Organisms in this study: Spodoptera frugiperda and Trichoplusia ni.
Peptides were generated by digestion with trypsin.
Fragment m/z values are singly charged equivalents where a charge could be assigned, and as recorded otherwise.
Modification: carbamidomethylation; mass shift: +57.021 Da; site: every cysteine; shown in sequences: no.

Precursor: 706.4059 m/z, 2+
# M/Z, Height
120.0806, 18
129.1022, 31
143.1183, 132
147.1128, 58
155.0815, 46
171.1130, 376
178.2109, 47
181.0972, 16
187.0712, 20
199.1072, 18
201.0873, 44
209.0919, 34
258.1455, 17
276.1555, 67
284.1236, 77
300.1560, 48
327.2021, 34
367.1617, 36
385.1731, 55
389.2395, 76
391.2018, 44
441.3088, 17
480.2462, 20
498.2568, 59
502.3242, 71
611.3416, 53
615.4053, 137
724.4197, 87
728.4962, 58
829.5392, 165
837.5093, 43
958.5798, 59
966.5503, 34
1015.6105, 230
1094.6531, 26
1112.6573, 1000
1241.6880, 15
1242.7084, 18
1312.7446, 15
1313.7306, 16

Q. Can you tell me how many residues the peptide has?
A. The peptide is 13 residues long.

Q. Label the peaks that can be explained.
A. y10 at 1112.66, b2 at 171.11, y9 at 1015.61, y7 at 829.54, y5 at 615.41, a2 at 143.12, int(EPG) at 284.12, y3 at 389.24, y4 at 502.32, y2 at 276.16, y8 at 958.58, int(PGETI) at 498.26, y6 at 728.50, y1 at 147.11, int(PGET) at 385.17, int(PGETIL) at 611.34, b3 at 300.16, int(PG) at 155.08, int(AE) at 201.09, y1-H2O at 129.10, y10-H2O at 1094.65, int(GE) at 187.07, int(TILL) at 441.31, y2-H2O at 258.15, y12 at 1312.74

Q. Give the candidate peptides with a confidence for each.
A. VAEPGETILLLEK
ID confidence: 99%
Next best: nothing close

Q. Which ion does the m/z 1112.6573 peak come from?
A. m/z: 1112.6573 | Ion: y10 | Description: the last 10 residues (PGETILLLEK), charge 1+

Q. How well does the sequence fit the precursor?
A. The calculated m/z is 706.4058, so the error is +0.2 ppm.